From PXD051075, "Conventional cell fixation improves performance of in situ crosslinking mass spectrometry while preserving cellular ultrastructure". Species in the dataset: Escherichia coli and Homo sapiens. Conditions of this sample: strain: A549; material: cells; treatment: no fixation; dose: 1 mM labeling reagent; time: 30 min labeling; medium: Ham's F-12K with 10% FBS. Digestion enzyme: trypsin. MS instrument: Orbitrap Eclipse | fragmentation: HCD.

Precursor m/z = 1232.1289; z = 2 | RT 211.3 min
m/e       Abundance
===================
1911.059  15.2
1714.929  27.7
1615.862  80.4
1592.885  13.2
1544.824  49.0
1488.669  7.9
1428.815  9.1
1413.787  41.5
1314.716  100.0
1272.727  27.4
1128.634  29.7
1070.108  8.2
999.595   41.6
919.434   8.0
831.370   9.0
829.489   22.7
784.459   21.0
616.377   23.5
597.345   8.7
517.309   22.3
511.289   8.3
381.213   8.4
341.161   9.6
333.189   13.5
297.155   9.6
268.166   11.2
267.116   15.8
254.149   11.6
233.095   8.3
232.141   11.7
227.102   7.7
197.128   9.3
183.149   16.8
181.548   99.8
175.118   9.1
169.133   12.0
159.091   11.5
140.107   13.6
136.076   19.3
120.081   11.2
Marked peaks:
ion	m/z
y(1) +R	175.118
y(2) +G	232.141
y(3) +T	333.189
y(4) +K[Propionyl]	517.309
y(5) +V	616.377
y(7) +NV	829.489
y(9) +GL	999.595
y(10) +E	1128.634
y(11) +W	1314.716
y(12) +V	1413.787
y(13) +M	1544.824
y(14) +A	1615.862
y(15) +V	1714.929
y(17) +PV	1911.059
b(9)	919.434
b(8)-17	831.370
a(2)	267.116
internal PV-28	169.133
internal PV	197.128
internal GPV	254.149
internal PVVAMV	597.345
imm. Y	136.076
imm. W	159.091
Proposed peptide: YMNSGPVVAMVWEGLNVVK[Propionyl]TGR
Match probability: 0.90
PTMs: propionylation on K19 | Precursor error: -0.7 ppm | Matched intensity: 67% | Backbone bonds with an ion: 14 of 21